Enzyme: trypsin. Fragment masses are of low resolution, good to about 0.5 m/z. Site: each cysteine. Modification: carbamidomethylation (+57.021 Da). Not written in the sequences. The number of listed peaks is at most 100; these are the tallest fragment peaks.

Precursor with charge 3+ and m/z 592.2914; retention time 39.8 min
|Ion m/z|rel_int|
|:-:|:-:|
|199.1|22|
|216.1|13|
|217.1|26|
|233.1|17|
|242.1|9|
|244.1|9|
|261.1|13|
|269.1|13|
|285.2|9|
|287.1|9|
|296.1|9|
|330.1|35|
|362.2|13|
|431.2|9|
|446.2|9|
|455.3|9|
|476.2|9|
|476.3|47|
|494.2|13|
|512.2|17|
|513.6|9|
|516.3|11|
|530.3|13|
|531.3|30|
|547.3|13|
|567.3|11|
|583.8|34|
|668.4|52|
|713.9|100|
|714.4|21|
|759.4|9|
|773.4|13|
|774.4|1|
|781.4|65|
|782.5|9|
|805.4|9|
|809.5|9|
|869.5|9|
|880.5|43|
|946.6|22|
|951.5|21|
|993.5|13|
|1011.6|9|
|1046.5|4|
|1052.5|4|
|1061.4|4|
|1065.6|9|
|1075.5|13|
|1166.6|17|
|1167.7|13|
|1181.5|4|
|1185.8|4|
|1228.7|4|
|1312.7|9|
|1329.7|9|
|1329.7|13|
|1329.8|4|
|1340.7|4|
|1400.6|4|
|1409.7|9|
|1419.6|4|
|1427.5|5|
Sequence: ESMPYTNAVIHEVQR at M+1
P(correct): 90%
Modified residues: none
Molecular formula: C76H120N22O25S
Theoretical neutral mass: 1772.8516 Da
Cleavages seen: 10 of 14
Order not fixed by the main ion series: E1-S2, E12-R15
Annotation:
- b2-H2O, 199.1
- b2, 217.1
- y2-H2O, 285.2
- b3-H2O, 330.1
- y8²⁺, 476.3
- y4, 531.3
- y10²⁺, 583.8
- y5, 668.4
- y12²⁺, 713.9
- y6, 781.4
- y6 M+1, 782.5
- y7, 880.5
- y8, 951.5
- b9, 993.5
- y9, 1065.6
- y10, 1166.6
- y10 M+1, 1167.7
- y11-NH3, 1312.7
- y11, 1329.7
- y12-NH3, 1409.7